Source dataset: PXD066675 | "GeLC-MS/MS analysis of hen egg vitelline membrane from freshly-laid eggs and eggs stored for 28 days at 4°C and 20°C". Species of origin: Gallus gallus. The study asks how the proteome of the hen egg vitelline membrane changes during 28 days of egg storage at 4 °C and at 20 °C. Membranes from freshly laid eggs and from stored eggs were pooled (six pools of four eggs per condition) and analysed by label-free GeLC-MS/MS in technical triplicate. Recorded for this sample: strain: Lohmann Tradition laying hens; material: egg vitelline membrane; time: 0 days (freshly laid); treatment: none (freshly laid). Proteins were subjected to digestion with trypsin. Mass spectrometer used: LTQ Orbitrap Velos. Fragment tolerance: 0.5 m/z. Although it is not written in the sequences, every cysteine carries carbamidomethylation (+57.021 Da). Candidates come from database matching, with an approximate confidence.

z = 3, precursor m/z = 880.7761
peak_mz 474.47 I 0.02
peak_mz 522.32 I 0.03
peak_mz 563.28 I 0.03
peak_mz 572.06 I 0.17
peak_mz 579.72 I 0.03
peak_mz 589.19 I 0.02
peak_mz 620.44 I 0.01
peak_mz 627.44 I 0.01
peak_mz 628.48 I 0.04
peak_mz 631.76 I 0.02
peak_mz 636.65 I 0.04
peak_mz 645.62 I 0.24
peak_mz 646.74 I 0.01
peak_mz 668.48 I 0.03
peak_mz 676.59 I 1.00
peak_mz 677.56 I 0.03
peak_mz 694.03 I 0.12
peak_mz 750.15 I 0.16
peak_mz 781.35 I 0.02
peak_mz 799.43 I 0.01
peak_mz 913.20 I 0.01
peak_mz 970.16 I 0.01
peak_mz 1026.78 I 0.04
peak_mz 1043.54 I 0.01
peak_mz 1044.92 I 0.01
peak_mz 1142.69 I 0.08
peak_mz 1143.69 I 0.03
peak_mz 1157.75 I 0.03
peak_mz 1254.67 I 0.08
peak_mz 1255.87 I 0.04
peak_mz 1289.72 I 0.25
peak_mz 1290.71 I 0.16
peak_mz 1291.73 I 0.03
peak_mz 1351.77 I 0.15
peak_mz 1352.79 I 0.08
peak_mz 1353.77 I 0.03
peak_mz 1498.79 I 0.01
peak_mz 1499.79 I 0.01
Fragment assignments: 676.59 [y12++] | 1289.72 [b12+] | 645.62 [b12++] | 572.06 [b11++] | 1290.71 [b12+ isotope] | 750.15 [y13++] | 1351.77 [y12+] | 694.03 [b13++] | 1352.79 [y12+ isotope] | 1254.67 [y11+] | 1142.69 [b11+] | 1255.87 [y11+ isotope] | 1026.78 [b19++] | 522.32 [b10++] | 1157.75 [y10+] | 1143.69 [b11+ isotope] | 589.19 [y5+] | 1499.79 [y13+ isotope] | 1498.79 [y13+]
Candidates: {"ASNARPPSVYVFPPPTEQLN[+0.9840]GNQR": "80%", "ASNARPPSVYVFPPPTEQLNGN[+0.9840]QR": "5%"}